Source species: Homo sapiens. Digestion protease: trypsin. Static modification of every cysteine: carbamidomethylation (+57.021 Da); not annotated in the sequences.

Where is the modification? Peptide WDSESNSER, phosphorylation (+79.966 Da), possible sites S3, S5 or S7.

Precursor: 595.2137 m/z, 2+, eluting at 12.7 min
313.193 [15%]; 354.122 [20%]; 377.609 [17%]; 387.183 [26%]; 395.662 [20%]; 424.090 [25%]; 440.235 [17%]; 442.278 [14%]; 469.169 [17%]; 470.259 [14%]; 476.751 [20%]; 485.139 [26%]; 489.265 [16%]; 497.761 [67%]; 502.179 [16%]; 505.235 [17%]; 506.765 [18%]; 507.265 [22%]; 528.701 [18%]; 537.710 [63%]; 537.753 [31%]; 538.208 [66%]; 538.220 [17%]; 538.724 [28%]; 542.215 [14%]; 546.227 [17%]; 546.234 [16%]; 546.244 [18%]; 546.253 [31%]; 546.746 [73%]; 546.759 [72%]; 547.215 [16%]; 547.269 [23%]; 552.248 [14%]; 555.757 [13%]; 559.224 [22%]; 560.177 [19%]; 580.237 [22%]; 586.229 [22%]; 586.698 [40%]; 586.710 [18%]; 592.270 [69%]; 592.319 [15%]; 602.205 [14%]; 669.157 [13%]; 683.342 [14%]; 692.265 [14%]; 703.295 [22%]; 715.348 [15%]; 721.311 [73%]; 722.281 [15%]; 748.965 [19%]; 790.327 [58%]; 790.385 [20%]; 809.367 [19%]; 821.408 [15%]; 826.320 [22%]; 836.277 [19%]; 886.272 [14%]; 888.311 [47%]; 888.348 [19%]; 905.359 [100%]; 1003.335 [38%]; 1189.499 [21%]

Ion(s) y5 at 592.270 and y6 at 721.311: match for S3, no match for S5. Compatible with y4 at 505.235, y5 at 592.270 and y6 at 721.311: S3. Not compatible: S7. Site assignment: S3 (WDS(+79.97)ESNSER).

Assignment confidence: 99%
Peak annotations:
mz,ion
505.235,y4
592.270,y5
721.311,y6
888.311,y7
1003.335,y8
502.179,y8^2
886.272,b7
703.295,y6-H2O
790.327,y7-H3PO4
395.662,y7-H3PO4^2
905.359,y8-H3PO4
546.227,precursor-H3PO4^2
586.698,precursor-NH3^2